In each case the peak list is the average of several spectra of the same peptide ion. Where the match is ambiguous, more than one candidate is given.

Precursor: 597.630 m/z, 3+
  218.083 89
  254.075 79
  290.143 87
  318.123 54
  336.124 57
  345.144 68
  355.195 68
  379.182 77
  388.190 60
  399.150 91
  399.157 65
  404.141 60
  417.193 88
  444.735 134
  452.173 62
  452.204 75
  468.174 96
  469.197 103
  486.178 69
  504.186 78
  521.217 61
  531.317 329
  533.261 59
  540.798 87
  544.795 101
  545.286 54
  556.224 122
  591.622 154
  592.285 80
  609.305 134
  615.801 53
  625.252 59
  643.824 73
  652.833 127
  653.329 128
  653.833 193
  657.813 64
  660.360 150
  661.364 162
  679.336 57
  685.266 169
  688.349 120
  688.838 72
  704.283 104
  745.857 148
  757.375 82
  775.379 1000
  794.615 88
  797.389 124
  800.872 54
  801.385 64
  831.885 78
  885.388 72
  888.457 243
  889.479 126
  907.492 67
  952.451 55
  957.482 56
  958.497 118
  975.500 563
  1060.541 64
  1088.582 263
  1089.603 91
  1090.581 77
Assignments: 290.143 -> y2, 531.317 -> y4, 660.360 -> y5, 775.379 -> y6, 388.190 -> y6(2+), 888.457 -> y7, 444.735 -> y7(2+), 975.500 -> y8, 1088.582 -> y9, 544.795 -> y9(2+), 609.305 -> y10(2+), 652.833 -> y11(2+), 688.349 -> y12(2+), 745.857 -> y13(2+), 831.885 -> y15(2+), 757.375 -> y6-H2O, 379.182 -> y6-H2O(2+), 957.482 -> y8-H2O, 958.497 -> y8-NH3, 643.824 -> y11-H2O(2+), 679.336 -> y12-H2O(2+), 399.150 -> b4-NH3, 469.197 -> b5-H2O, 556.224 -> b6-H2O, 685.266 -> b7-H2O, 885.388 -> b9-H2O, 591.622 -> p-H2O(3+), 417.193 -> int(SEIS), 653.329 -> y11(2+) M+1, 653.833 -> y11(2+) M+2, 1089.603 -> y9 M+1
Best match: QATDASEISLDEIKDR
Est. probability: 99%
Molecular formula: C73H123N21O31
Calculated mass: 1789.8694 Da
Share of listed intensity explained: 68%
Protein: Actin-depolymerizing factor 3 (ADF3, Q41764)
Residues: 122-137

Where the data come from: Sample from Zea mays. The peptide ions were fragmented by CID.